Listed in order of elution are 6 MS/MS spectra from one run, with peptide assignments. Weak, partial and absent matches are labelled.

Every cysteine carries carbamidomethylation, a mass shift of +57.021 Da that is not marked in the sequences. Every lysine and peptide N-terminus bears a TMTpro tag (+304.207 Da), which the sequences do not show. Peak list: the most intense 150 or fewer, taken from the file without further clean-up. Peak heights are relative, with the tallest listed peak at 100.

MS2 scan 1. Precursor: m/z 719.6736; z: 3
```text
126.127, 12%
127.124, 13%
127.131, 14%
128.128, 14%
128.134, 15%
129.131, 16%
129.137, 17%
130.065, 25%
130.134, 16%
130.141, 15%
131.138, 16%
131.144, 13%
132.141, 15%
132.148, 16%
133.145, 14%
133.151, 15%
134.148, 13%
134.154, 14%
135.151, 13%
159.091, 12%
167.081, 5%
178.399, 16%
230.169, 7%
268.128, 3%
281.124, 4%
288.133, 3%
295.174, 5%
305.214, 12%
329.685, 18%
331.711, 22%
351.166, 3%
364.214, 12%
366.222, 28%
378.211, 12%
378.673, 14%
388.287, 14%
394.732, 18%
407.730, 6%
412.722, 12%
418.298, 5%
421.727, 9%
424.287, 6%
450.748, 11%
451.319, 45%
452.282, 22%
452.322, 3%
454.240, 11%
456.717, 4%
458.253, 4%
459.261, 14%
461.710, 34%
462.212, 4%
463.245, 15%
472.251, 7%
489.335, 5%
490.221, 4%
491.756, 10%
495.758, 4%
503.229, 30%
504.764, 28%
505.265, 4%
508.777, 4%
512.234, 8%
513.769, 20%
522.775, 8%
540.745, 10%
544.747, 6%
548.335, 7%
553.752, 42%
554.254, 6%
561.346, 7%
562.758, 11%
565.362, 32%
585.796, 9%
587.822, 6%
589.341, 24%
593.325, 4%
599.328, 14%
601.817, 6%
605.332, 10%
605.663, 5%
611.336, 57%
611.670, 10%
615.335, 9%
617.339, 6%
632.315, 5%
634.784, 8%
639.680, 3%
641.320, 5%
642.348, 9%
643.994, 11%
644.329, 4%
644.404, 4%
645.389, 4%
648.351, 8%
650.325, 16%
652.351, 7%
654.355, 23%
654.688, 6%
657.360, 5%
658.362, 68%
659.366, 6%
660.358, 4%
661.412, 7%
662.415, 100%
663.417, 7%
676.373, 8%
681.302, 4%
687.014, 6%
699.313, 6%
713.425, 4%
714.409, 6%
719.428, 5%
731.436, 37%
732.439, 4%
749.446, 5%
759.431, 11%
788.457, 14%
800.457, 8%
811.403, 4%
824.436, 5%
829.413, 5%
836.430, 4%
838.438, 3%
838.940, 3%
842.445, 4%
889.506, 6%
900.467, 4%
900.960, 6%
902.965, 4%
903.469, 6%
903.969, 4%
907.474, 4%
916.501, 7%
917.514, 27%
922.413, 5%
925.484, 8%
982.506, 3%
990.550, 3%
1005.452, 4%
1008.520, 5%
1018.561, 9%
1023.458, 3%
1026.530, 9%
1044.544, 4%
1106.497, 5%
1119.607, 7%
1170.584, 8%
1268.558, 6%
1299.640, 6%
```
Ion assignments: reporter = 126.127 | reporter = 127.124 | reporter = 127.131 | reporter = 128.128 | reporter = 128.134 | reporter = 129.131 | reporter = 129.137 | reporter = 130.134 | reporter = 130.141 | reporter = 131.138 | reporter = 131.144 | reporter = 132.141 | reporter = 132.148 | reporter = 133.145 | reporter = 133.151 | reporter = 134.148 | reporter = 134.154 | reporter = 135.151 | imm. W = 159.091 | int TW = 288.133 | b2²⁺ = 295.174 | whole tag = 305.214 | b3-H3PO4²⁺ = 329.685 | y3²⁺ = 331.711 | y4-H3PO4²⁺ = 366.222 | b4-H3PO4²⁺ = 378.211 | b3²⁺ = 378.673 | b5-H3PO4²⁺ = 421.727 | a1 = 424.287 | y1 = 451.319 | b1 = 452.282 | y1 iso1 = 452.322 | y5-H3PO4²⁺ = 459.261 | b5-H2O²⁺ = 461.710 | b5-H2O²⁺ iso1 = 462.212 | b6-H3PO4²⁺ = 472.251 | b6-H2O²⁺ = 512.234 | b7-H3PO4²⁺ = 522.775 | y2-NH3 = 548.335 | a2 = 561.346 | b7-H2O²⁺ = 562.758 | y2 = 565.362 | b2 = 589.341 | y3-H2O = 644.404 | y3-NH3 = 645.389 | y9-H3PO4²⁺ = 652.351 | b3-H3PO4 = 658.362 | b3-H3PO4 iso1 = 659.366 | y3 = 662.415 | y3 iso1 = 663.417 | parent-H3PO4³⁺ = 687.014 | b9-H3PO4²⁺ = 699.313 | y4-H3PO4 = 731.436 | y4-H3PO4 iso1 = 732.439 | y4-H2O = 811.403 | y4 = 829.413 | b5-H3PO4 = 842.445 | y5-H3PO4 = 917.514 | b5-H2O = 922.413 | y6-H3PO4 = 1018.561 | b6-H2O = 1023.458 | b7-H3PO4 = 1044.544 | y7-H3PO4 = 1119.607
Candidate peptides:
#1 FHS[Phospho]PSTTWS[Phospho]PNK: 0.99

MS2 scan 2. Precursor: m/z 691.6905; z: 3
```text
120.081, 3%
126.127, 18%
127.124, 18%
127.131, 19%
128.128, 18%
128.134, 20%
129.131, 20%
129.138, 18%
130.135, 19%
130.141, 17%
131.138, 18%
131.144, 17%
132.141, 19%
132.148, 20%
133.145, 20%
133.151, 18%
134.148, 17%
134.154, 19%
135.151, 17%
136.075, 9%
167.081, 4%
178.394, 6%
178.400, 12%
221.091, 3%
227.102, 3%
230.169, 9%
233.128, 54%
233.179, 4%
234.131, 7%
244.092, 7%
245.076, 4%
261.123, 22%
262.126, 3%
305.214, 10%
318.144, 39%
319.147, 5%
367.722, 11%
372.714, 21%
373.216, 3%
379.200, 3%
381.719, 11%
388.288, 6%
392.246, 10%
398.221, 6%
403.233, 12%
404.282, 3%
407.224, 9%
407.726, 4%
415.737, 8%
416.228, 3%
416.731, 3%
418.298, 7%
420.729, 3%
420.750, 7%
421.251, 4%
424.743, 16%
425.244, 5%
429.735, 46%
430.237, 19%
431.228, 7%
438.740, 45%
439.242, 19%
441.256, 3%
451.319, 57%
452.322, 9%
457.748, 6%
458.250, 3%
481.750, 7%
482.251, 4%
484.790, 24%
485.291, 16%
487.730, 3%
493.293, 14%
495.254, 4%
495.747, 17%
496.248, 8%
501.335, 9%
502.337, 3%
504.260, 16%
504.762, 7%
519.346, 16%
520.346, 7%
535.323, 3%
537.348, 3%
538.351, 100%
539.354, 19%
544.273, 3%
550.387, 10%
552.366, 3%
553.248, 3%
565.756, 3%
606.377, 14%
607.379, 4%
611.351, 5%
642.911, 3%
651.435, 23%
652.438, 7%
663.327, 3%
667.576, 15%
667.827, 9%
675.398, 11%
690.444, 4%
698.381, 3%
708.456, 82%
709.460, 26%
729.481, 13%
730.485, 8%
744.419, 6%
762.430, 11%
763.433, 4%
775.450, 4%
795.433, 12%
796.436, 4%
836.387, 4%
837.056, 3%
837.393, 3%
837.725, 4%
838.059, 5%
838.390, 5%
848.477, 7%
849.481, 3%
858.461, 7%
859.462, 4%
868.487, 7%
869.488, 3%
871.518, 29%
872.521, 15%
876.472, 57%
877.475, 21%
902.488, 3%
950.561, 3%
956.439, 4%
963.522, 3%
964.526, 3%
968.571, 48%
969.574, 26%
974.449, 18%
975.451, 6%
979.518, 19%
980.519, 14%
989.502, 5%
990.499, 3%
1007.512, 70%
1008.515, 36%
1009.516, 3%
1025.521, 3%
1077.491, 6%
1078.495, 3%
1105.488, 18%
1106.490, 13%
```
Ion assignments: reporter = 126.127 | reporter = 127.124 | reporter = 127.131 | reporter = 128.128 | reporter = 128.134 | reporter = 129.131 | reporter = 129.138 | reporter = 130.135 | reporter = 130.141 | reporter = 131.138 | reporter = 131.144 | reporter = 132.141 | reporter = 132.148 | reporter = 133.145 | reporter = 133.151 | reporter = 134.148 | reporter = 134.154 | reporter = 135.151 | imm. Y = 136.075 | int YG = 221.091 | int PY-CO = 233.128 | int PY-CO iso1 = 234.131 | int PY = 261.123 | int PY iso1 = 262.126 | whole tag = 305.214 | int PYG = 318.144 | int PYG iso1 = 319.147 | b1 = 392.246 | int PYGL = 431.228 | y1 = 451.319 | y1 iso1 = 452.322 | y6²⁺ = 484.790 | y6²⁺ iso1 = 485.291 | b2 = 493.293 | y2 = 538.351 | y2 iso1 = 539.354 | b3 = 606.377 | b3 iso1 = 607.379 | y3 = 651.435 | y3 iso1 = 652.438 | b4-H3PO4 = 675.398 | y4-H2O = 690.444 | y4 = 708.456 | y4 iso1 = 709.460 | b5-H3PO4 = 762.430 | b5-H3PO4 iso1 = 763.433 | y5 = 871.518 | y5 iso1 = 872.521 | b6-H3PO4 = 876.472 | b6-H3PO4 iso1 = 877.475 | y6-H2O = 950.561 | b6-H2O = 956.439 | y6 = 968.571 | y6 iso1 = 969.574 | b6 = 974.449 | b6 iso1 = 975.451 | b7-H3PO4 = 1007.512 | b7-H3PO4 iso1 = 1008.515 | b7-H3PO4 iso2 = 1009.516 | a7 = 1077.491 | a7 iso1 = 1078.495 | b7 = 1105.488 | b7 iso1 = 1106.490
Candidate peptides:
#1 STLS[Phospho]SNMPYGLSK: 0.80
#2 STLSS[Phospho]NMPYGLSK: 0.20

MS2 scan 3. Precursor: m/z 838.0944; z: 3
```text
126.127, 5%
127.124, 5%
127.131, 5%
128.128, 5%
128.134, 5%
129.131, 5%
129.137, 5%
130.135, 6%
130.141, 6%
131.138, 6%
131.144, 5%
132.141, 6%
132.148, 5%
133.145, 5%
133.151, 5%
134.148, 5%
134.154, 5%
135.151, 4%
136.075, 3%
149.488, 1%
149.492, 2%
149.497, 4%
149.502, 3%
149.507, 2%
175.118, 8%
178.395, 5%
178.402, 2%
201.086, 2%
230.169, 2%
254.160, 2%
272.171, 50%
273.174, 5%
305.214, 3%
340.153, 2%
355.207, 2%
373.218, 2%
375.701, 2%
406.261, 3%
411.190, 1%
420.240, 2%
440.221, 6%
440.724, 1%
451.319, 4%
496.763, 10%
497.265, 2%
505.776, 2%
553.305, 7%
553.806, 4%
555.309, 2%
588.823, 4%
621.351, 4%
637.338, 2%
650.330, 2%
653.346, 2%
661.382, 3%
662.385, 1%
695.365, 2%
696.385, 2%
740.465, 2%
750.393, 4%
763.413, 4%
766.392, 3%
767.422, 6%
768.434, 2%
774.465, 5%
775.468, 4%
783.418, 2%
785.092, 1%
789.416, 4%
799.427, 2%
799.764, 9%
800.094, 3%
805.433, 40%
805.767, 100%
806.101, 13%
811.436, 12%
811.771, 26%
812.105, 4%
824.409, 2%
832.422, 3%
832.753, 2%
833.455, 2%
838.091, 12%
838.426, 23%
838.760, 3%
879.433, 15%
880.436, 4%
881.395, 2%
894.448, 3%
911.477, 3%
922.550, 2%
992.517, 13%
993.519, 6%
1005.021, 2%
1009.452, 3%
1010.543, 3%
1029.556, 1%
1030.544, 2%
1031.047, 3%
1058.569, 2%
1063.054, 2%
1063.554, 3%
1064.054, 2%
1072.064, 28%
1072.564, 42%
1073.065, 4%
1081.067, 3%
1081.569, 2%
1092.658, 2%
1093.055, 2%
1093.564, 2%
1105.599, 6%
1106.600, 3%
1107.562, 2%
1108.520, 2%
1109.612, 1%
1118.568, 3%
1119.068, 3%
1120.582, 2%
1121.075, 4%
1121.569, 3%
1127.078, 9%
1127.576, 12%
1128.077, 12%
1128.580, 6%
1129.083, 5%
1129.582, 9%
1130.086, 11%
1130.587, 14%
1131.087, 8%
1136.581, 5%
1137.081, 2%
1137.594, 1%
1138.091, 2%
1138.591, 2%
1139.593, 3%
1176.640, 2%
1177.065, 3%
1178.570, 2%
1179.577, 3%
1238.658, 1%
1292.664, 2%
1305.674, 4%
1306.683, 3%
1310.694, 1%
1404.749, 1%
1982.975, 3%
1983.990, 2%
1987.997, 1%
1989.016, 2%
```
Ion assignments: reporter = 126.127 | reporter = 127.124 | reporter = 127.131 | reporter = 128.128 | reporter = 128.134 | reporter = 129.131 | reporter = 129.137 | reporter = 130.135 | reporter = 130.141 | reporter = 131.138 | reporter = 131.144 | reporter = 132.141 | reporter = 132.148 | reporter = 133.145 | reporter = 133.151 | reporter = 134.148 | reporter = 134.154 | reporter = 135.151 | y1 = 175.118 | y2-H2O = 254.160 | y2 = 272.171 | y2 iso1 = 273.174 | whole tag = 305.214 | y5-NH3²⁺ = 340.153 | y3-H3PO4 = 355.207 | b1 = 406.261 | y9-H3PO4²⁺ = 505.776 | y10-H3PO4²⁺ = 555.309 | b3 = 621.351 | b4 = 750.393 | y7-H3PO4 = 783.418 | parent-H3PO4³⁺ = 805.433 | parent-H3PO4³⁺ iso1 = 805.767 | parent-H3PO4³⁺ iso2 = 806.101 | parent-NH3³⁺ = 832.422 | parent-NH3³⁺ iso1 = 832.753 | parent³⁺ = 838.091 | parent³⁺ iso1 = 838.426 | parent³⁺ iso2 = 838.760 | b5 = 879.433 | b5 iso1 = 880.436 | y7 = 881.395 | y8-H3PO4 = 911.477 | b6 = 992.517 | b6 iso1 = 993.519 | y18-H3PO4²⁺ = 1005.021 | y8 = 1009.452 | y9-H3PO4 = 1010.543 | b16²⁺ = 1030.544 | b16²⁺ iso1 = 1031.047 | b17-H3PO4²⁺ = 1072.064 | b17-H3PO4²⁺ iso1 = 1072.564 | b17-H3PO4²⁺ iso2 = 1073.065 | b7 = 1105.599 | b7 iso1 = 1106.600 | y9 = 1108.520 | y10-H3PO4 = 1109.612 | b18-H3PO4²⁺ = 1120.582 | b18-H3PO4²⁺ iso1 = 1121.075 | b18-H3PO4²⁺ iso2 = 1121.569 | b8 = 1176.640 | y11-H3PO4 = 1238.658 | b9 = 1305.674 | b9 iso1 = 1306.683 | b10 = 1404.749
Candidate peptides:
#1 TSQEELLAEVVQGQSRT[Phospho]PR: 0.85
#2 TSQEELLAEVVQGQS[Phospho]RTPR: 0.15

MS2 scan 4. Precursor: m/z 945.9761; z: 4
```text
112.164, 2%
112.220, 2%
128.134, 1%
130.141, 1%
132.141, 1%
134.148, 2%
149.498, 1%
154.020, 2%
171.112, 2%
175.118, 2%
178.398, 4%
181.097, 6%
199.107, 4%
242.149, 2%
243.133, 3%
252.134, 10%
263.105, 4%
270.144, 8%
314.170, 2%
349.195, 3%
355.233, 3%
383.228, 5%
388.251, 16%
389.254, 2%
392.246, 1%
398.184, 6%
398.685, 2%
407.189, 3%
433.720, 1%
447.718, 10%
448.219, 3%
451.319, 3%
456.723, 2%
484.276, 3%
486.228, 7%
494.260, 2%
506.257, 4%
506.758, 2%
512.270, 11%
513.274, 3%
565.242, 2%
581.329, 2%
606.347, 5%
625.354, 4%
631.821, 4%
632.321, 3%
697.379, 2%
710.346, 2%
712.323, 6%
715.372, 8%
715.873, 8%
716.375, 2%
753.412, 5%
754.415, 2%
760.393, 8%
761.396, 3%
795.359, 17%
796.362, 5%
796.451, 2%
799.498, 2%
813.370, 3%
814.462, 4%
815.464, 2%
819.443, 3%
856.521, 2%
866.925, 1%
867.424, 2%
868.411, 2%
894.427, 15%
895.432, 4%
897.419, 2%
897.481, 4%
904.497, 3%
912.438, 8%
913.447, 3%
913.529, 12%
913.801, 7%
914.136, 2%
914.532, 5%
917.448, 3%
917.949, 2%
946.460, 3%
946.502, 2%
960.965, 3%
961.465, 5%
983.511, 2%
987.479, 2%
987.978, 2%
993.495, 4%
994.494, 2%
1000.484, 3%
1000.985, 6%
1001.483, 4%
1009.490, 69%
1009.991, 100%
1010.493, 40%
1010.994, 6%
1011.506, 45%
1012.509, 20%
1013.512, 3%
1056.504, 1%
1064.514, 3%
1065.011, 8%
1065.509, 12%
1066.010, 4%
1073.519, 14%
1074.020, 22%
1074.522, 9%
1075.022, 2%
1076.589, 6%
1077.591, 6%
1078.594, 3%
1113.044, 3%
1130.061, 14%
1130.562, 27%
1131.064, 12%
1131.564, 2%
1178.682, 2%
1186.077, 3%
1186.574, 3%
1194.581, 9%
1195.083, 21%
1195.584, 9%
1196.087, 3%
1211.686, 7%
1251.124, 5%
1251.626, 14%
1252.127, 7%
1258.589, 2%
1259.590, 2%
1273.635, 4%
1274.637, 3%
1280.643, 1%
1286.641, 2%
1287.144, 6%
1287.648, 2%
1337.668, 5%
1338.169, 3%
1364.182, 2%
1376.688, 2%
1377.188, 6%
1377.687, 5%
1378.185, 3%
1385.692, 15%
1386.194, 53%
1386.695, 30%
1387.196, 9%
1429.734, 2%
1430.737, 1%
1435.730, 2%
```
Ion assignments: reporter = 128.134 | reporter = 130.141 | reporter = 132.141 | reporter = 134.148 | y1 = 175.118 | int PTA-H2O = 252.134 | int PTA = 270.144 | int ALE = 314.170 | int PTAL = 383.228 | int LELQ = 484.276 | b1 = 486.228 | int PTALE = 512.270 | int PTALE iso1 = 513.274 | int PTALEL = 625.354 | b3 = 712.323 | y13²⁺ = 715.372 | y13²⁺ iso1 = 715.873 | y13²⁺ iso2 = 716.375 | y7 = 760.393 | y7 iso1 = 761.396 | b4-H2O = 795.359 | b4-H2O iso1 = 796.362 | b4 = 813.370 | b5-H3PO4 = 814.462 | b5-H3PO4 iso1 = 815.464 | y16²⁺ = 866.925 | y16²⁺ iso1 = 867.424 | b5-H2O = 894.427 | b5-H2O iso1 = 895.432 | b5 = 912.438 | b5 iso1 = 913.447 | b6-H3PO4 = 913.529 | b6-H3PO4 iso1 = 914.532 | y17²⁺ = 917.448 | y17²⁺ iso1 = 917.949 | y18²⁺ = 960.965 | y18²⁺ iso1 = 961.465 | a6 = 983.511 | b6-H2O = 993.495 | b6-H2O iso1 = 994.494 | y19-H2O²⁺ = 1000.484 | y19-NH3²⁺ = 1000.985 | y19-NH3²⁺ iso1 = 1001.483 | y19²⁺ = 1009.490 | y19²⁺ iso1 = 1009.991 | y19²⁺ iso2 = 1010.493 | y19²⁺ iso3 = 1010.994 | b6 = 1011.506 | b6 iso1 = 1012.509 | b6 iso2 = 1013.512 | y20-H2O²⁺ = 1064.514 | y20-NH3²⁺ = 1065.011 | y20-NH3²⁺ iso1 = 1065.509 | y20-NH3²⁺ iso2 = 1066.010 | y20²⁺ = 1073.519 | y20²⁺ iso1 = 1074.020 | y20²⁺ iso2 = 1074.522 | y20²⁺ iso3 = 1075.022 | y21²⁺ = 1130.061 | y21²⁺ iso1 = 1130.562 | y21²⁺ iso2 = 1131.064 | y21²⁺ iso3 = 1131.564 | y22-NH3²⁺ = 1186.077 | y22-NH3²⁺ iso1 = 1186.574 | y22²⁺ = 1194.581 | y22²⁺ iso1 = 1195.083 | y22²⁺ iso2 = 1195.584 | y22²⁺ iso3 = 1196.087 | y23²⁺ = 1251.124 | y12 = 1273.635 | y12 iso1 = 1274.637 | b9 = 1280.643 | y24²⁺ = 1286.641 | y24²⁺ iso1 = 1287.144 | y24²⁺ iso2 = 1287.648 | y26-H2O²⁺ = 1376.688 | y26-NH3²⁺ = 1377.188 | y26-NH3²⁺ iso1 = 1377.687 | y26-NH3²⁺ iso2 = 1378.185 | y26²⁺ = 1385.692 | y13 = 1429.734 | y13 iso1 = 1430.737
Candidate peptides:
#1 T[Phospho]PETVVPTALELQPSTSTDRPVTSEPTSQATR: 0.99

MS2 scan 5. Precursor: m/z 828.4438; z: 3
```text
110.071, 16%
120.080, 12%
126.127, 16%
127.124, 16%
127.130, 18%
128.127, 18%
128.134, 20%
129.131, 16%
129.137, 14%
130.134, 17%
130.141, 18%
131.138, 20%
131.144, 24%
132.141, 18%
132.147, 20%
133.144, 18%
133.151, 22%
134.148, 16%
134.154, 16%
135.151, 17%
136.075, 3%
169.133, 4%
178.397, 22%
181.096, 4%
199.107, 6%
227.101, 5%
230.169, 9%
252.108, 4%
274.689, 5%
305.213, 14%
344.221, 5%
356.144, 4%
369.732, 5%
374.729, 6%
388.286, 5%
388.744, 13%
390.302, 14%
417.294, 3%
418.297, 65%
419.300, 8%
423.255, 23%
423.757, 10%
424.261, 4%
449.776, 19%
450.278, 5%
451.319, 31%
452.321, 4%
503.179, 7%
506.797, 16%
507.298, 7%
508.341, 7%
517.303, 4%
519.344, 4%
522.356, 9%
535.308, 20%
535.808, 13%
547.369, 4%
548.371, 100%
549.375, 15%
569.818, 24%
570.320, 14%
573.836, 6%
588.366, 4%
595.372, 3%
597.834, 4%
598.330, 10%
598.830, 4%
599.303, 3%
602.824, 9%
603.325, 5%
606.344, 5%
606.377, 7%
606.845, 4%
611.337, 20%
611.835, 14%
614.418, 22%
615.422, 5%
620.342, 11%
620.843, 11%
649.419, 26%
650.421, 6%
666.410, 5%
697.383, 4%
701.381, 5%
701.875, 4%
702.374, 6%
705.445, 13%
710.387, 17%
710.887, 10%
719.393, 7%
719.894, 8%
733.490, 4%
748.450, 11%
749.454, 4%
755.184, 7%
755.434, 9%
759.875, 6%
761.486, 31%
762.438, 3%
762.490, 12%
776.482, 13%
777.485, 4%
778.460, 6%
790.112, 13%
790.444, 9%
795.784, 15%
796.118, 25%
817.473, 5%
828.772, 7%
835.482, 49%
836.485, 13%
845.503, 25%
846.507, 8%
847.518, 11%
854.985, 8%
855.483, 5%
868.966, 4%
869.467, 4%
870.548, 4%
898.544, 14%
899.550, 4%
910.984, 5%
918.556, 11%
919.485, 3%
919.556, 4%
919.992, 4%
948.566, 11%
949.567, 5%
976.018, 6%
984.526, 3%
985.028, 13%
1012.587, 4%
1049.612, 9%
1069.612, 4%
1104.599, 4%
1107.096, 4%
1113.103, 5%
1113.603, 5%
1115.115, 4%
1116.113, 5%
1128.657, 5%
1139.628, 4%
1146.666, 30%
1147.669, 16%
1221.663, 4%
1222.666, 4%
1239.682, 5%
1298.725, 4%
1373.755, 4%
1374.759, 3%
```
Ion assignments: imm. H = 110.071 | imm. F = 120.080 | reporter = 126.127 | reporter = 127.124 | reporter = 127.130 | reporter = 128.127 | reporter = 128.134 | reporter = 129.131 | reporter = 129.137 | reporter = 130.134 | reporter = 130.141 | reporter = 131.138 | reporter = 131.144 | reporter = 132.141 | reporter = 132.147 | reporter = 133.144 | reporter = 133.151 | reporter = 134.148 | reporter = 134.154 | reporter = 135.151 | int TP-H2O = 181.096 | int TP = 199.107 | int HN = 252.108 | y2²⁺ = 274.689 | whole tag = 305.213 | a1 = 390.302 | b1 = 418.297 | b1 iso1 = 419.300 | b5²⁺ = 449.776 | b5²⁺ iso1 = 450.278 | y1 = 451.319 | y1 iso1 = 452.321 | b6²⁺ = 506.797 | b6²⁺ iso1 = 507.298 | b7²⁺ = 535.308 | b7²⁺ iso1 = 535.808 | y2 = 548.371 | y2 iso1 = 549.375 | b8-H3PO4²⁺ = 569.818 | b8-H3PO4²⁺ iso1 = 570.320 | y8²⁺ = 573.836 | int PTLGET = 599.303 | b3 = 614.418 | b3 iso1 = 615.422 | b9-H3PO4²⁺ = 620.342 | b9-H3PO4²⁺ iso1 = 620.843 | y3 = 649.419 | y3 iso1 = 650.421 | b11-H3PO4²⁺ = 719.393 | b11-H3PO4²⁺ iso1 = 719.894 | a4 = 733.490 | b4 = 761.486 | b4 iso1 = 762.490 | y4 = 778.460 | parent-H3PO4³⁺ = 795.784 | parent-H3PO4³⁺ iso1 = 796.118 | y5-H2O = 817.473 | y5 = 835.482 | y5 iso1 = 836.485 | b14-H3PO4²⁺ = 868.966 | b14-H3PO4²⁺ iso1 = 869.467 | a5 = 870.548 | b5 = 898.544 | b5 iso1 = 899.550 | b15-H3PO4²⁺ = 919.485 | b15-H3PO4²⁺ iso1 = 919.992 | y6 = 948.566 | y6 iso1 = 949.567 | y16-H3PO4²⁺ = 984.526 | b6 = 1012.587 | y7 = 1049.612 | b7 = 1069.612 | y8-H2O = 1128.657 | y8 = 1146.666 | y8 iso1 = 1147.669 | b9-H3PO4 = 1239.682 | y11-H3PO4 = 1373.755 | y11-H3PO4 iso1 = 1374.759
Candidate peptides:
#1 IPVFHNGS[Phospho]TPTLGETPK: 0.90
#2 IPVFHNGST[Phospho]PTLGETPK: 0.10

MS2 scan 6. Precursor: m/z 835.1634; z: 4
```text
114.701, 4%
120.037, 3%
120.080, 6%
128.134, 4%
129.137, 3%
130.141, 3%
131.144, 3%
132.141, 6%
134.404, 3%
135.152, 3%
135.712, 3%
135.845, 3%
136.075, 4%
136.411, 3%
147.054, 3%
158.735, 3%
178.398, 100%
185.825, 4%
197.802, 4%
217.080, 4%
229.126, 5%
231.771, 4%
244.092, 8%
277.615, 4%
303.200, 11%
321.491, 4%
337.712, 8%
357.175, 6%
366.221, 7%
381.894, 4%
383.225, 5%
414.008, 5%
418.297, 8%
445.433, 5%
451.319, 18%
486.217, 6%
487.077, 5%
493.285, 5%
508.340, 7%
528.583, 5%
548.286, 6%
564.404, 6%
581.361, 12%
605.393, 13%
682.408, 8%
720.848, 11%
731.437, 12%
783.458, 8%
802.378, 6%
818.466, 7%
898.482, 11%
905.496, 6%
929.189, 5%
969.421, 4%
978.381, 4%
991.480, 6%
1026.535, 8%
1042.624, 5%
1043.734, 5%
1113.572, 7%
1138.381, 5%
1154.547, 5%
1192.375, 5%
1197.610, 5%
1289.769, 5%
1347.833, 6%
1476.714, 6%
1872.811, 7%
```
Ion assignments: imm. F = 120.080 | reporter = 128.134 | reporter = 129.137 | reporter = 130.141 | reporter = 131.144 | reporter = 132.141 | reporter = 135.152 | imm. Y = 136.075 | y3²⁺ = 303.200 | y4-H3PO4²⁺ = 337.712 | int LQD = 357.175 | y5-H3PO4²⁺ = 366.221 | b1 = 418.297 | y1 = 451.319 | int QDLE = 486.217 | y2 = 508.340 | b2 = 581.361 | y3 = 605.393 | b3 = 682.408 | y5-H3PO4 = 731.437 | b4 = 783.458 | y6-H3PO4 = 818.466 | b5 = 898.482 | y7-H3PO4 = 905.496 | b6 = 1026.535 | b7 = 1113.572 | b10 = 1476.714
Candidate peptides:
#1 LYTTDQSTFDILQDLEFSSGS[Phospho]PGK: 0.99

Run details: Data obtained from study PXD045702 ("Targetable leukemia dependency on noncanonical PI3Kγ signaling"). The analysed material came from Homo sapiens. Sample details: extract: phosphopeptide enrichment (Fe-NTA). The protein sample was treated with trypsin for digestion. Instrument used: Orbitrap Fusion Lumos. Fragmentation used: HCD.